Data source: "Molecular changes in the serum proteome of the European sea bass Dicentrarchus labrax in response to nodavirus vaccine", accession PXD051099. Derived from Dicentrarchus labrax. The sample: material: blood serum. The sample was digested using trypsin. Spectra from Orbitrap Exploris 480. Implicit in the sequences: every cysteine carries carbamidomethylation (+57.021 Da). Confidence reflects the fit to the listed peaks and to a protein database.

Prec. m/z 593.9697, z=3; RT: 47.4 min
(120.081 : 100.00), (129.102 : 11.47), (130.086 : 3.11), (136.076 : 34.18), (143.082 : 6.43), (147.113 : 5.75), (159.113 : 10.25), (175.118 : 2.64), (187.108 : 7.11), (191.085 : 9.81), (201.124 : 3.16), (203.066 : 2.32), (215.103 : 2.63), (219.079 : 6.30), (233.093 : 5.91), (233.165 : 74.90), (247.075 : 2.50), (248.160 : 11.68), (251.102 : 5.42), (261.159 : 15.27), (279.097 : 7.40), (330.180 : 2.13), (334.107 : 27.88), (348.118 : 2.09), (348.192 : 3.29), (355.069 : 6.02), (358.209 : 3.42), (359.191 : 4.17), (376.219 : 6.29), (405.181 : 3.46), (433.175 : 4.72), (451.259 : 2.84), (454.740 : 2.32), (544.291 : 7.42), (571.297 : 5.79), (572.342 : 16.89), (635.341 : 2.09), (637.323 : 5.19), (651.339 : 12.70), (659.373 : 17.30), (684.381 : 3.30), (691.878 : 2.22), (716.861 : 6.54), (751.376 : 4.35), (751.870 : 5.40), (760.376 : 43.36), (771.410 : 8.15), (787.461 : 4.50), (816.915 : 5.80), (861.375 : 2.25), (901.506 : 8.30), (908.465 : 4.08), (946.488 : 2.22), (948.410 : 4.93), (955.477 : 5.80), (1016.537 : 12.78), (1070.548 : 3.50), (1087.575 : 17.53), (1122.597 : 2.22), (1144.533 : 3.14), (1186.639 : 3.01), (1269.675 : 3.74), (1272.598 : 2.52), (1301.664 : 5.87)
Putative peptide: FLSMDVADNKSPVQTK
Match confidence: 0.99
Close rivals: nothing close
Modifications: none
Error: -0.0 ppm
Intensity explained: 76%
Backbone bonds with an ion: 14 of 15
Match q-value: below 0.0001
Taxon: Dicentrarchus labrax
Peak annotations:
147.113  y1
248.160  y2
376.219  y3
572.342  y5
659.373  y6
787.461  y7
901.506  y8
451.259  y8^2
1016.537  y9
1087.575  y10
544.291  y10^2
1186.639  y11
1301.664  y12
651.339  y12^2
716.861  y13^2
760.376  y14^2
816.915  y15^2
261.159  b2
348.192  b3
129.102  y1-18
130.086  y1-17
358.209  y3-18
359.191  y3-17
1070.548  y10-17
751.376  y14-18^2
330.180  b3-18
861.375  b8-18
233.165  a2
187.108  int DV-28
191.085  int SM-28
201.124  int LS
215.103  int DV
219.079  int SM
247.075  int MD
334.107  int SMD
433.175  int SMDV
120.081  imm F